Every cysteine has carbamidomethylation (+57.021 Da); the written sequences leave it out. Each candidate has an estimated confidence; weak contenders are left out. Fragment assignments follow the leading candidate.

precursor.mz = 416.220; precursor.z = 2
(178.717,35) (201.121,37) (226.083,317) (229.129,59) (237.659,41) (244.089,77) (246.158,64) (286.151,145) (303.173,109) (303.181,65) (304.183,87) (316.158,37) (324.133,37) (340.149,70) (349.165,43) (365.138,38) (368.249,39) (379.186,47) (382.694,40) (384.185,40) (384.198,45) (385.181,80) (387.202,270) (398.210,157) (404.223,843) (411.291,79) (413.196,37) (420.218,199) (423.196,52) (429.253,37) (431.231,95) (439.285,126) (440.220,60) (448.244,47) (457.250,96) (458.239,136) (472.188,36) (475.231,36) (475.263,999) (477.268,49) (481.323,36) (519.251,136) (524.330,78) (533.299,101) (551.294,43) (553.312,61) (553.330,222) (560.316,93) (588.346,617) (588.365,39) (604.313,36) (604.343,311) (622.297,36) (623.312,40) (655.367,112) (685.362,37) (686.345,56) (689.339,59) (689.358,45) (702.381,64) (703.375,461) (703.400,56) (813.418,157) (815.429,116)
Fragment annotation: 246.158: y2, 303.181: y3, 404.223: y4, 475.263: y5, 588.346: y6, 703.375: y7, 244.089: b2, 229.129: y2-17, 286.151: y3-17, 387.202: y4-17, 457.250: y5-18, 458.239: y5-17, 685.362: y7-18, 686.345: y7-17, 226.083: b2-18, 340.149: b3-17
Candidates: {"QDLATGAR": "99%"}
Modifications: none; Formula: C33H58N12O13; Intensity explained: 54%; Bond coverage: 6 of 7; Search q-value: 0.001; Protein's organism: Caulobacter vibrioides; Precursor neutral mass: 830.425 Da; Residues whose order the peaks leave open: A7-R8

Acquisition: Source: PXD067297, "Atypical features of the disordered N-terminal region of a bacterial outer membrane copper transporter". Taxon: Caulobacter vibrioides NA1000. Recorded for this sample: strain: NA1000; medium: PYE. The proteins underwent trypsin digestion. Measured on timsTOF Pro.